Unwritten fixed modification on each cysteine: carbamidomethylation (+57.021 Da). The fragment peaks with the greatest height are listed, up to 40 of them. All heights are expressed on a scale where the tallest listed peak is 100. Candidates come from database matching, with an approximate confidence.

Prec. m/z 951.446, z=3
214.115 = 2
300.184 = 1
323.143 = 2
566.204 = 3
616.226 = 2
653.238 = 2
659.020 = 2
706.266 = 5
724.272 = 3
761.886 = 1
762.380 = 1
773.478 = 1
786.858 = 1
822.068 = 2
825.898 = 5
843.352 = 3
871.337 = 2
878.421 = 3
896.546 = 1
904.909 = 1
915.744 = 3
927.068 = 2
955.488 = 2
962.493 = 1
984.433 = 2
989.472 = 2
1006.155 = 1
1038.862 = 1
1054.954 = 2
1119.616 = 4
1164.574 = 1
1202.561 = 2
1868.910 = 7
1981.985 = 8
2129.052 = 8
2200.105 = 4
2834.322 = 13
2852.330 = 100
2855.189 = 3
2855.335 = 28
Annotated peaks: 566.20 (b5), 653.24 (b6), 706.27 (b7-H2O), 724.27 (b7), 825.90 (y15²⁺), 843.35 (a8), 871.34 (b8), 984.43 (b9), 1119.62 (y10), 1868.91 (y17), 1981.99 (y18), 2129.05 (y19), 2200.11 (y20), 2852.33 (p)
Top hit: GYTDESAFIFAETDGEPHNTITPIAR
ID confidence: 90%
Modified residues: none | Elemental formula: C126H186N32O44 | Calculated monoisotopic mass: 2851.3301 Da | Matched intensity: 65% | Cleavages seen: 7 of 25 | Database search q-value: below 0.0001 | Order not fixed by the main ion series: G1-E5, F10-A11, E12-E16, P17-R26

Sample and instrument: Digestion of the proteins employed trypsin.